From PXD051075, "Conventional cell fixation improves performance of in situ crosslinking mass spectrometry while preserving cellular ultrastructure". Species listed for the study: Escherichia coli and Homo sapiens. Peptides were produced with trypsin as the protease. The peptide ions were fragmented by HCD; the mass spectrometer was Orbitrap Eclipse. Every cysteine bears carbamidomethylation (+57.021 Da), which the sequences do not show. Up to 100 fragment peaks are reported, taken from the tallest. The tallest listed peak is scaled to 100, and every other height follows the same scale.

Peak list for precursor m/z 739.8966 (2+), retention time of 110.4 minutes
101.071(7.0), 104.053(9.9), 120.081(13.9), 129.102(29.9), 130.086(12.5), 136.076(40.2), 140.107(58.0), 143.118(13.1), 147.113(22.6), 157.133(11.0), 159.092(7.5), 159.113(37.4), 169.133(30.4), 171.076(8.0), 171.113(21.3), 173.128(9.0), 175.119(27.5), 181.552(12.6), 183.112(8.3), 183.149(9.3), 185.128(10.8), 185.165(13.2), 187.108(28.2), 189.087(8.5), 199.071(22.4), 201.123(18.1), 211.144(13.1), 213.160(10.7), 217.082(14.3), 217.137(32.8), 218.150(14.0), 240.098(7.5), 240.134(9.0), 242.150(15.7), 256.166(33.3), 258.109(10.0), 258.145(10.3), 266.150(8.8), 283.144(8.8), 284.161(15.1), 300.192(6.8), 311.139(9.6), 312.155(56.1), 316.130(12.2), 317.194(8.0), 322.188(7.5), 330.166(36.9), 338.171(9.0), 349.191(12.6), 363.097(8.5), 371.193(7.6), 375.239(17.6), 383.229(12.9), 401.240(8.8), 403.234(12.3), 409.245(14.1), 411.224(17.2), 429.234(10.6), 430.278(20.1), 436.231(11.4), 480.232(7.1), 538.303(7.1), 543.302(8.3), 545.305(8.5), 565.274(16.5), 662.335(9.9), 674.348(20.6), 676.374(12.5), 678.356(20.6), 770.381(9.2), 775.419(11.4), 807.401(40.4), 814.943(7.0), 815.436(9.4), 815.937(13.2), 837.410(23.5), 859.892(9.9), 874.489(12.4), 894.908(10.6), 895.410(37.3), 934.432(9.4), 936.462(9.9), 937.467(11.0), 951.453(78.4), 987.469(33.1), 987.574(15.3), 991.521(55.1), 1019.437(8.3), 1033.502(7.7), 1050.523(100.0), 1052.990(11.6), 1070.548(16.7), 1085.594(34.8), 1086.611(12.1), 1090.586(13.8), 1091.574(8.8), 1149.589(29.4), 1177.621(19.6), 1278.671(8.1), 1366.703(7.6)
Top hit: ISTSVK(prop)ELENFR [0.90]
PTMs: propionylation on K6 | Theoretical neutral mass: 1477.7777 Da | Error: +0.7 ppm | Bonds covered: 10 of 11 | Observed mass: 1477.779 Da
Ion assignments:
ion	m/z
imm. F	120.081
a2	173.128
y1	175.119
b2-H2O	183.112
b2	201.123
b3-H2O	284.161
y2	322.188
b4-H2O	371.193
y3	436.231
y4	565.274
y11-H2O(2+)	674.348
y5	678.356
y6	807.401
y7	991.521
y8	1090.586
y9	1177.621
y10	1278.671